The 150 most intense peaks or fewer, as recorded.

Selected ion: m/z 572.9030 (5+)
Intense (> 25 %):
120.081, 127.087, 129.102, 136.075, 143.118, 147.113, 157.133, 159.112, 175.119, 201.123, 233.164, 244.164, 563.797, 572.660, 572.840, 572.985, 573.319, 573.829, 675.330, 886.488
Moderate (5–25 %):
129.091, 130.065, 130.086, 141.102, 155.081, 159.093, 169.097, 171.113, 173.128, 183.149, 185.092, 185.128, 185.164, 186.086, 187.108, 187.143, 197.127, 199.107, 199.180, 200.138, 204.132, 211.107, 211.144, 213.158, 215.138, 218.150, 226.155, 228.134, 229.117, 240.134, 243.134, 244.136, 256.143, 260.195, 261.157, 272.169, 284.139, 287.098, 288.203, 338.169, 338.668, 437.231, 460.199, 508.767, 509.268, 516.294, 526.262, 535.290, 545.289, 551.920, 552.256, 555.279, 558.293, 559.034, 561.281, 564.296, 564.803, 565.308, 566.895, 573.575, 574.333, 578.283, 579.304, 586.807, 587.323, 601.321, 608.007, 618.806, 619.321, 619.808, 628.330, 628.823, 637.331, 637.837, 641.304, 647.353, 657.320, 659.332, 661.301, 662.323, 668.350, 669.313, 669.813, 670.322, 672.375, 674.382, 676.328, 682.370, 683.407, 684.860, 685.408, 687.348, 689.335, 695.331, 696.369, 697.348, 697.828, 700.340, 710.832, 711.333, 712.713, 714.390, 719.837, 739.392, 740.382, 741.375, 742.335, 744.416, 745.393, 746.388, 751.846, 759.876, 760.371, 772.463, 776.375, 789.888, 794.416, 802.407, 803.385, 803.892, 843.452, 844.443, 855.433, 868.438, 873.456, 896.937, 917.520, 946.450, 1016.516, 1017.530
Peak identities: y1 at 147.113; y2 at 218.150; y6 at 578.283; y7 at 675.330; y7++ at 338.169; y8 at 776.375; y15++ at 794.416; b2 at 185.128; b6 at 661.301; b7 at 760.371; b8 at 873.456; b8++ at 437.231; b10++ at 558.293; b11++ at 586.807; b12++ at 637.331; y1-H2O at 129.102; y1-NH3 at 130.086; y2-H2O at 200.138; y2-NH3 at 201.123; y7-H2O at 657.320; b12-H2O++ at 628.330; b13-H2O++ at 684.860; a2 at 157.133; a3 at 244.164; y7++ isotope at 338.668; b12++ isotope at 637.837; y7 isotope at 676.328
Top hit: ALSDHHVLLEGTLLKPNM(ox)VTPGSESAK
Confidence in the match: probable
Modified residues: oxidation on M18
Monoisotopic mass: 2859.4800 Da
Mass error: -0.5 ppm
Species: Arabidopsis thaliana
Precursor neutral mass: 2859.479 Da

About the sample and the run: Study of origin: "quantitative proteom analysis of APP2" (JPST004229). Species: Arabidopsis thaliana. The enzyme used for digestion was trypsin. Recorded with HCD fragmentation (instrument: Orbitrap Exploris 480).